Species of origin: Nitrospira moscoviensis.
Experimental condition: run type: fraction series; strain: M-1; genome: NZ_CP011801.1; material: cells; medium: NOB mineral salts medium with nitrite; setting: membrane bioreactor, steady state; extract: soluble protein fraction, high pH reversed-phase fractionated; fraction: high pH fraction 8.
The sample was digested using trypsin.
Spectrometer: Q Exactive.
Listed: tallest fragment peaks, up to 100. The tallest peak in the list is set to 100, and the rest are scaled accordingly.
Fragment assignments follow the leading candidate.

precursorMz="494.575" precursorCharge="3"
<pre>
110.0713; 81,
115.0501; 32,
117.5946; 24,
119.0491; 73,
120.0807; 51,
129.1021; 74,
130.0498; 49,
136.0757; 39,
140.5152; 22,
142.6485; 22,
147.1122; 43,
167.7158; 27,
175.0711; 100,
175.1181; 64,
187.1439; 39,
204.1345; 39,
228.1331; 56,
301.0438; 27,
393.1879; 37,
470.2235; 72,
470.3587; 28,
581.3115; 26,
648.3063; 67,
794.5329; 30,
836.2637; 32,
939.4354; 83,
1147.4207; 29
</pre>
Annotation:
mz,ion
175.12,y1 +R
648.31,y6
393.19,y7^2 +H
939.44,y9 +PG
470.22,y9^2
175.07,a2
228.13,internal GGI
110.07,imm(H)
Likeliest peptide: DSGGILPGHGGMLDR (fairly confident, 90%)
Molecular formula: C61H100N20O21S | Monoisotopic mass: 1480.7093 Da | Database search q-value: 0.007 | Source protein: Phosphatidate cytidylyltransferase (cdsA, A0A0K2GB72) | Protein's organism: Nitrospira moscoviensis | Neutral mass: 1480.703 Da